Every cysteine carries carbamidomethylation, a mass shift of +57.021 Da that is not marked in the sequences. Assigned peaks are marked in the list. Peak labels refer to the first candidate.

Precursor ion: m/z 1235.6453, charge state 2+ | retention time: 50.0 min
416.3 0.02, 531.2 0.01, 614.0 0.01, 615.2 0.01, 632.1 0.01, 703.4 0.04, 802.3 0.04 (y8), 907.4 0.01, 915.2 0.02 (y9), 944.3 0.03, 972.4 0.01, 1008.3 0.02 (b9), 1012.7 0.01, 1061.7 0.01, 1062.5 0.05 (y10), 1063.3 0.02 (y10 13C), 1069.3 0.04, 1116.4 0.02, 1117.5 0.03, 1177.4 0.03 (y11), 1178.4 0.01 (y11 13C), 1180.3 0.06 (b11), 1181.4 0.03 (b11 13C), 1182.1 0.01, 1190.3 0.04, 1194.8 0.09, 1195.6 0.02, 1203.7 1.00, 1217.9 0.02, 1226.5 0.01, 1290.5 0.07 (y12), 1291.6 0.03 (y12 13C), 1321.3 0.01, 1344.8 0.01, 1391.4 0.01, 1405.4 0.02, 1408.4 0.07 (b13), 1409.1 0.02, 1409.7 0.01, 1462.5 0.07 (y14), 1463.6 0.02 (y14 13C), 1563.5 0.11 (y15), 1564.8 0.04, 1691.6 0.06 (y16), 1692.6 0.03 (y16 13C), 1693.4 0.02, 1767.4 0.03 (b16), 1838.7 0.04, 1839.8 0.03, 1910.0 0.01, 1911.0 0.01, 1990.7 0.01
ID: M[Oxidation]SVLNAFKTGDLDFLVATDVAAR (confidence 99%)
Formula: C109H176N28O35S; Mass error: +7.6 ppm; Explained intensity: 31%; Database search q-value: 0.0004; Protein's organism: Trichococcus patagoniensis; Neutral mass: 2469.276 Da; Residues whose order the peaks leave open: M1-F7, G10-D11, A17-R23

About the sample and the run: The analysed material came from Trichococcus patagoniensis. The proteins were cleaved with trypsin. MS instrument: LTQ Orbitrap | fragmentation: CID. Fragment tolerance: 0.5 m/z.